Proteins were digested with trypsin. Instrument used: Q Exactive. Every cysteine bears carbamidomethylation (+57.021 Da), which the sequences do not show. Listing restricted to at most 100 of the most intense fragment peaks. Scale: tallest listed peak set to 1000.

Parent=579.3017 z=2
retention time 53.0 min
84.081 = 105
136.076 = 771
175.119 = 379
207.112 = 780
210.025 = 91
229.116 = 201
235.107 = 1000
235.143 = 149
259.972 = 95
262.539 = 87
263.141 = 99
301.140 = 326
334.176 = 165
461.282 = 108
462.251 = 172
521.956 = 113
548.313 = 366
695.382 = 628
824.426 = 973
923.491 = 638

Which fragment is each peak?
y(1) +R = 175.12 | y(4) +ASK = 461.28 | y(5) +S = 548.31 | y(6) +F = 695.38 | y(7) +E = 824.43 | y(8) +V = 923.49 | y(8)^2 = 462.25 | b(2) +AY = 235.11 | b(3) +V = 334.18 | a(2) = 207.11 | int VE = 229.12 | int YV-CO = 235.14 | int YV = 263.14 | Imm-K-NH3 = 84.08 | Imm-Y = 136.08

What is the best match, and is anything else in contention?
AYVEFSASKR (99%)

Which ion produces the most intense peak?
mz=235.107; ion=b(2); description=the first 2 residues (AY), charge 1+

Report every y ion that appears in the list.
y1, y4, y5, y6, y7 and y8.

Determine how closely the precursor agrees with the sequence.
The theoretical value, m/z 579.3011, yields a relative error of +1.0 ppm.